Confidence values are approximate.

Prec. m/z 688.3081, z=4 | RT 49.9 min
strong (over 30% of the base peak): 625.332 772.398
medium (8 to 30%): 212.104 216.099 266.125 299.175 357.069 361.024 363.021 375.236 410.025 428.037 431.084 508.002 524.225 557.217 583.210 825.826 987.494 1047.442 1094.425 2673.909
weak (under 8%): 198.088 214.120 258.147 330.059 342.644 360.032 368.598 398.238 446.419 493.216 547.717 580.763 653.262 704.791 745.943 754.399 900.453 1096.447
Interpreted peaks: 375.236: y3 +TVR; 625.332: y5 +SY; 772.398: y6 +F; 900.453: y7 +Q; 987.494: y8 +S; 266.125: b2 +HQ; 583.210: b5 +SDD; 1094.425: b9; 547.717: b9++; 653.262: b11++ +PN; 825.826: b14++ +TED; 754.399: y6-H2O; 198.088: int. QS-H2O; 212.104: int. NP; 216.099: int. QS; 557.217: int. PNTED
Best match: HQSDDYPHNPNTEDLSQFSYTVR (highly likely, 90%)
Elemental formula: C118H168N34O43; Precursor mass error: +1.0 ppm; Share of listed intensity explained: 57%; Cleavages seen: 10 of 22; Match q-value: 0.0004; Order not fixed by the main ion series: H1-Q2, S3-D5, Y6-N9, P10-N11, T12-D14, S19-Y20, T21-R23

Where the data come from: Experimental condition: organism: Bacillus sp. Protease used: trypsin.